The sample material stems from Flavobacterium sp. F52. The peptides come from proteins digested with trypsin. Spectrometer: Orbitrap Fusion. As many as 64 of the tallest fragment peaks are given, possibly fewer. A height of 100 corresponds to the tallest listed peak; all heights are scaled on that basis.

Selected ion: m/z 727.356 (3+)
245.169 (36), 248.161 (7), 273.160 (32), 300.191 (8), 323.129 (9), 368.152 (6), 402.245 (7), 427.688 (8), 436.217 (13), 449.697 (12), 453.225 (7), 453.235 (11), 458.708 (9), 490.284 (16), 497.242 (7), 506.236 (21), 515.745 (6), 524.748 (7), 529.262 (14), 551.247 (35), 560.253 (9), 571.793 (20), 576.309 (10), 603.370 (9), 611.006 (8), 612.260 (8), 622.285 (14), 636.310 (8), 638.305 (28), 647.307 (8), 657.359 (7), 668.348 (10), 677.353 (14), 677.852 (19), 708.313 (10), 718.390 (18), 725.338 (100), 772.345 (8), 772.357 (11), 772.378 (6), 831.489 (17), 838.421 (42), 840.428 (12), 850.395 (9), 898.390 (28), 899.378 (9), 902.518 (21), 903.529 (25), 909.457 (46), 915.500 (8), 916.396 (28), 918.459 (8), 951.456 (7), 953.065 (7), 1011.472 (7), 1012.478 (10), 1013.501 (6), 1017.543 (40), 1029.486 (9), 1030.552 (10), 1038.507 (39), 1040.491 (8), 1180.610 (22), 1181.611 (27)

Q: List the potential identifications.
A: {"QSAIEQDGSIIEALSNAMFR": "high"}

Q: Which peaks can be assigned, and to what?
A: y3 +MFR 453.23, y5 +NA 638.31, y6 +S 725.34, y7 +L 838.42, y8 +A 909.46, y9 +E 1038.51, b5 529.26, b7 +QD 772.35, b9 +GS 916.40, b10 +I 1029.49, y6-NH3 708.31, b9-H2O 898.39, b9-NH3 899.38, b10-H2O 1011.47

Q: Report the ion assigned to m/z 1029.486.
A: Assignment for m/z 1029.486: b10, i.e. the first 10 residues (QSAIEQDGSI), charge 1+.